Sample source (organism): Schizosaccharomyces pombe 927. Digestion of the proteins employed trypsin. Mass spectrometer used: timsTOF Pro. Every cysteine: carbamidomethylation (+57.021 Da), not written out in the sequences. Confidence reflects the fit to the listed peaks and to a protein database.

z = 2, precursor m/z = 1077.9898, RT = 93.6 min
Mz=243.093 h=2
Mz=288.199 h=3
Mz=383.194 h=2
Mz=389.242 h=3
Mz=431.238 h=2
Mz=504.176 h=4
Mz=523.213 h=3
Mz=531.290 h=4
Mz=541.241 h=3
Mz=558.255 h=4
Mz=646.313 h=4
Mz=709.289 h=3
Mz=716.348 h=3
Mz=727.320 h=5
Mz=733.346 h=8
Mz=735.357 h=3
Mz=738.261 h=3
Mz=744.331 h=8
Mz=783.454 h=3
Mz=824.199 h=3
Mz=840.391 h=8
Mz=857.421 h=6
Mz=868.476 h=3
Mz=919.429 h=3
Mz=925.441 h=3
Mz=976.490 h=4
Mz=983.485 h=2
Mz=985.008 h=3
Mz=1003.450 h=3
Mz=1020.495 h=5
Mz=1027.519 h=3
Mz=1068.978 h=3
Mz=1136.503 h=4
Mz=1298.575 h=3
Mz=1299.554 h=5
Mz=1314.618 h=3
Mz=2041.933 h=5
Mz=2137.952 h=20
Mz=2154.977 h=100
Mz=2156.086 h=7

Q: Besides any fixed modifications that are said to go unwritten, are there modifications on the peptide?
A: No, none.

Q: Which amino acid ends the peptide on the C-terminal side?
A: R (arginine).

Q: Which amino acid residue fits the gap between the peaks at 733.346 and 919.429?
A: Measured gap 186.083 versus residue mass 186.079: a match to tryptophan (W).

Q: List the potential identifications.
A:
  LGNTGDWIYDTWSDNELR, very high

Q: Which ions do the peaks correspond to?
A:
| m/z | ion |
|---|---|
| 288.20 | y2 |
| 531.29 | y4 |
| 558.26 | b6 |
| 646.31 | y5 |
| 733.35 | y6 |
| 744.33 | b7 |
| 840.39 | b8-NH3 |
| 857.42 | b8 |
| 919.43 | y7 |
| 1003.45 | b9-NH3 |
| 1020.50 | b9 |
| 1068.98 | p-H2O²⁺ |
| 1298.58 | y10 |
| 2154.98 | p |

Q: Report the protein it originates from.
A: Stress response protein ish1 (ish1, Q9Y7X6), residues 179 to 196.